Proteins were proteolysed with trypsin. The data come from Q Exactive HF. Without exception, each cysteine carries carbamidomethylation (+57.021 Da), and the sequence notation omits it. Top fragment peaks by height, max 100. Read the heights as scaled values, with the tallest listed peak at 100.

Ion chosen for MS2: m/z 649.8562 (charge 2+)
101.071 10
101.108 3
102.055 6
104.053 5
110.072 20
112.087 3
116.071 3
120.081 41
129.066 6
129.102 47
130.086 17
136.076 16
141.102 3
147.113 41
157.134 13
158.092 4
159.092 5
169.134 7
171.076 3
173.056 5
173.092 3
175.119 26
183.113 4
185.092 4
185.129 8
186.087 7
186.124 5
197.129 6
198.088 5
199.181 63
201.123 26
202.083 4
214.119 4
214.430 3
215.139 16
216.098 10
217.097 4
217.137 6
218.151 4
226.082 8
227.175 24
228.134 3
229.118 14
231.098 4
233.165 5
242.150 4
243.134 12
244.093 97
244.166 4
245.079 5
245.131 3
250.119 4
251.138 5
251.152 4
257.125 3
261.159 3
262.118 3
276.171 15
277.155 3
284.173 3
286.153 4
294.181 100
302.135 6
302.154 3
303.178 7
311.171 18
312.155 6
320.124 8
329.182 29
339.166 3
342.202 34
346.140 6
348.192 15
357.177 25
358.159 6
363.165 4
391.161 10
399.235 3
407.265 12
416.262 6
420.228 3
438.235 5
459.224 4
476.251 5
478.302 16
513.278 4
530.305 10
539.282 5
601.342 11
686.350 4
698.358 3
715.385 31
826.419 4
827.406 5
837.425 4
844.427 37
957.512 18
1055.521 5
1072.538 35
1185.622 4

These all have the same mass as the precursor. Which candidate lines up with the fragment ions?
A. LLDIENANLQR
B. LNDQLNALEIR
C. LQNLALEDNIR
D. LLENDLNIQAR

LLDIENANLQR, listed as A.

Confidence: 99%
Peak labels:
175.119 y1
303.178 y2
416.262 y3
530.305 y4
601.342 y5
715.385 y6
844.427 y7
957.512 y8
1072.538 y9
1185.622 y10
227.175 b2
342.202 b3
158.092 y1-NH3
286.153 y2-NH3
399.235 y3-NH3
513.278 y4-NH3
826.419 y7-H2O
827.406 y7-NH3
1055.521 y9-NH3
199.181 a2
339.166 internal-IEN-H2O
357.177 internal-IEN
358.159 internal-DIE
101.071 Q immonium
102.055 E immonium
112.087 R-NH3 immonium